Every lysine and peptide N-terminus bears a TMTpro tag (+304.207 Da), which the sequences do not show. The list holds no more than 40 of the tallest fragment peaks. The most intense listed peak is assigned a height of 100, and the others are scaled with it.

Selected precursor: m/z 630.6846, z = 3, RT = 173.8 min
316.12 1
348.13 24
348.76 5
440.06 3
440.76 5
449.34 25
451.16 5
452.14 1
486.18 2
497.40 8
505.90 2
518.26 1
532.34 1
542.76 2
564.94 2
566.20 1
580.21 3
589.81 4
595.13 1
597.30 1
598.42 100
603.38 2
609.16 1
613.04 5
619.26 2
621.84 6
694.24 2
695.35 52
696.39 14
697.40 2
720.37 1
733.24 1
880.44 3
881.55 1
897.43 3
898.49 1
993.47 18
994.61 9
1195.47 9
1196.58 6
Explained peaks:
348.13  y3++ or b3++
451.16  y1
598.42  y7++ or b7++
Hits:
  FLEQSMRENK: 80%

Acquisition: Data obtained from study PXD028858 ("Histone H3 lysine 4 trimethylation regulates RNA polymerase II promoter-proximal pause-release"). The sample originates from Mus musculus. Recorded for this sample: strain: E14 embryonic stem cells, DPY30-mAID; material: cells; extract: immunoprecipitate; mixed conditions: vehicle (DMSO) 0 h and auxin 8 h; anti-RNA polymerase II and IgG control pull-downs. Proteins were subjected to digestion with trypsin. These are CID spectra acquired on Orbitrap Fusion Lumos. Low-resolution MS/MS; allow 0.5 m/z on fragment masses.